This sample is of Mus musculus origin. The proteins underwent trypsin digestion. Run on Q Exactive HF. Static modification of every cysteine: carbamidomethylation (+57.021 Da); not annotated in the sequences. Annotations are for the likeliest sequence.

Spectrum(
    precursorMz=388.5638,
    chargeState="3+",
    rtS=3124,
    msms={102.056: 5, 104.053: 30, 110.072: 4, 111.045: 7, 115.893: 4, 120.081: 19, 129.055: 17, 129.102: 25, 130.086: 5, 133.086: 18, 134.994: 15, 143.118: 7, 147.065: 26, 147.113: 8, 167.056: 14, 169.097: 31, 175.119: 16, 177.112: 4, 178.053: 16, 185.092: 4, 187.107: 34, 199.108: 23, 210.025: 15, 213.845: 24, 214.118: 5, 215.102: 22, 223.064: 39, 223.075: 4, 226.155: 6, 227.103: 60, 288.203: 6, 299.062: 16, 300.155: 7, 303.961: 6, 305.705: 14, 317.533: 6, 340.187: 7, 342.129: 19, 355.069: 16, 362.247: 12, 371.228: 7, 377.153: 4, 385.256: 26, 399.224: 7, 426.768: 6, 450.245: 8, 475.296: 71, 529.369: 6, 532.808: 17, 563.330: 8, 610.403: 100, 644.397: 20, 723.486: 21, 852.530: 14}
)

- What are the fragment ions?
  y1 +R	175.119
y2 +L	288.203
y3 +P	385.256
y5 +PK	610.403
y5 2+	305.705
y6 +L	723.486
y6 2+	362.247
y7 +E	852.530
y7 2+	426.768
y8 2+ +P	475.296
y9 2+ +D	532.808
b2 +VD	215.102
a2	187.107
internal-PEL	340.187
internal-DPE	342.129
imm E	102.056

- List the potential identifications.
  VDPELPKPLR
P(correct): 0.99

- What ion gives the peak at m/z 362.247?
  m/z 362.247 corresponds to y6 2+, i.e. the last 6 residues (LPKPLR), charge 2+.

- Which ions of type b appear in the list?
  b2.

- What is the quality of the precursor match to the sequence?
  We calculate m/z 388.5643, so the error is -1.2 ppm.

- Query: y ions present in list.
  y1, y2, y3, y5, y6, y7, y8 and y9.